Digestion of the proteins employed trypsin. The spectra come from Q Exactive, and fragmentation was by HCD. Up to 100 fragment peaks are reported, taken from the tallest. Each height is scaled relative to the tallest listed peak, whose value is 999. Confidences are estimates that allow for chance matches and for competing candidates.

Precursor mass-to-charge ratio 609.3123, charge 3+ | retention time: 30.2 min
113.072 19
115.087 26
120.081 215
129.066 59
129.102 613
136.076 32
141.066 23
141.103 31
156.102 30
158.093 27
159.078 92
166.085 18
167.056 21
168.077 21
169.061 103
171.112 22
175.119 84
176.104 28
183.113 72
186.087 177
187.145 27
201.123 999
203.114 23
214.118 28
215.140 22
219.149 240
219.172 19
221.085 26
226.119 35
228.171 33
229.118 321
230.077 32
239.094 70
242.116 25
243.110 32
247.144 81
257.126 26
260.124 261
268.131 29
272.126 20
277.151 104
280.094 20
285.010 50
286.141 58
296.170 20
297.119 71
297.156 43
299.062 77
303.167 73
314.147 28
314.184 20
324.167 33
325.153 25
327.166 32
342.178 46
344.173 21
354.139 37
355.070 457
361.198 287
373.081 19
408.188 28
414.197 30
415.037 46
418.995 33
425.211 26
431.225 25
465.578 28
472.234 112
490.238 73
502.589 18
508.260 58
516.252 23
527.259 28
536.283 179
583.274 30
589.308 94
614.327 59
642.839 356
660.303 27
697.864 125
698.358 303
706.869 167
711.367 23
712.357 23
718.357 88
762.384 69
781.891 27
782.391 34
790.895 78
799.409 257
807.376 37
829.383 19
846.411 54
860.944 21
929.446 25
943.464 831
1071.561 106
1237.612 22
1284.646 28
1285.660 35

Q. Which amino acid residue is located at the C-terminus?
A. R, arginine.

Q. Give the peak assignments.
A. 175.119 -> y1 +R, 361.198 -> y2 +W, 490.238 -> y3 +E, 589.308 -> y4 +V, 718.357 -> y5 +E, 846.411 -> y6 +Q, 943.464 -> y7 +P, 472.234 -> y7^2, 1071.561 -> y8 +K, 536.283 -> y8^2, 614.327 -> y10^2 +GV, 642.839 -> y11^2 +G, 706.869 -> y12^2 +Q, 799.409 -> y14^2 +GQ, 229.118 -> b2 +DL, 286.141 -> b3 +G, 414.197 -> b4 +Q, 1237.612 -> b12, 158.093 -> y1-17, 344.173 -> y2-17, 829.383 -> y6-17, 697.864 -> y12-18^2, 698.358 -> y12-17^2, 762.384 -> y13-17^2, 790.895 -> y14-17^2, 268.131 -> b3-18, 201.123 -> a2, 171.112 -> int(LG), 186.087 -> int(GQ), 214.118 -> int(GGV), 226.119 -> int(PQ), 228.171 -> int(VK), 243.110 -> int(QGG), 257.126 -> int(QQ), 314.147 -> int(GQQ), 342.178 -> int(QGGV), 583.274 -> int(PQEVE)

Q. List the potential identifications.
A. DLGQQGGVKPQEVEWR
Match probability: 99%

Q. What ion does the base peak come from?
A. The ion at m/z 201.123 is a2, corresponding to the first 2 residues (DL), charge 1+, minus CO.